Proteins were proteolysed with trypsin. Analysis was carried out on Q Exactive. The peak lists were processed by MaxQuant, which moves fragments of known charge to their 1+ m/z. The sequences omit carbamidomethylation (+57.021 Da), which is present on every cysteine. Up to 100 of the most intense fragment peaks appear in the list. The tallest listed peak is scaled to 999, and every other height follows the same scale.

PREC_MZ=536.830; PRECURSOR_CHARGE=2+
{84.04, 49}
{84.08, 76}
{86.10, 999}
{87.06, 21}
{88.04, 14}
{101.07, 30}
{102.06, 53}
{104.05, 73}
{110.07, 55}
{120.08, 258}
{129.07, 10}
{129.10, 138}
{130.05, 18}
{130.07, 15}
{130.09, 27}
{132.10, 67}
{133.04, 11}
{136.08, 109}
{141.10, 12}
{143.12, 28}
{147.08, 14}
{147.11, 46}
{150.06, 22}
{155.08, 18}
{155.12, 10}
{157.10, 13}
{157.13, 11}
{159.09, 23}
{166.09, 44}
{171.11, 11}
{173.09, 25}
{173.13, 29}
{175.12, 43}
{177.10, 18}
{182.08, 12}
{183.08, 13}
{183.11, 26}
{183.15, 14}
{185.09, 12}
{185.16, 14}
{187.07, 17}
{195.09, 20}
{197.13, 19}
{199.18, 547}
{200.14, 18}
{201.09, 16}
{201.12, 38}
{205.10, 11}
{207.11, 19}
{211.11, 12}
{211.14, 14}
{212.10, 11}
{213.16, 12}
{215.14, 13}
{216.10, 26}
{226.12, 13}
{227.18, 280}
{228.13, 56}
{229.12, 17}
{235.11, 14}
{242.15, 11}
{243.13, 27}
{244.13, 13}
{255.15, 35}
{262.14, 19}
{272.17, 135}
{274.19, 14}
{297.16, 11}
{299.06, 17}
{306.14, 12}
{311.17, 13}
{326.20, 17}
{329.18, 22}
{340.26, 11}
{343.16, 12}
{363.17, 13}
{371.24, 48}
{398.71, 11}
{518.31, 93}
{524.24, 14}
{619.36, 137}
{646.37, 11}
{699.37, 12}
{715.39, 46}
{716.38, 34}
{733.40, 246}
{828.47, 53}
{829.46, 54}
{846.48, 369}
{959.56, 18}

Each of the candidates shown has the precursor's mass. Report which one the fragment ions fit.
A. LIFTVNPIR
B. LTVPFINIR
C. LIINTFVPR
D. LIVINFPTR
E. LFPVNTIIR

The answer is C. b and y ions matched in the spectrum: 4 for A, 3 for B, 10 for C, 4 for D and 2 for E.

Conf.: 99%
Peaks accounted for:
  86.10 imm(L/I)
  87.06 imm(N)
  120.08 imm(F)
  175.12 y1
  197.13 internal VP
  199.18 a2
  200.14 internal IN-28
  216.10 internal NT
  227.18 b2
  228.13 internal IN
  255.15 y2-17
  272.17 y2
  311.17 internal INT-18
  329.18 internal INT
  340.26 b3
  363.17 internal NTF
  371.24 y3
  518.31 y4
  619.36 y5
  715.39 y6-18
  716.38 y6-17
  733.40 y6
  828.47 y7-18
  829.46 y7-17
  846.48 y7
  959.56 y8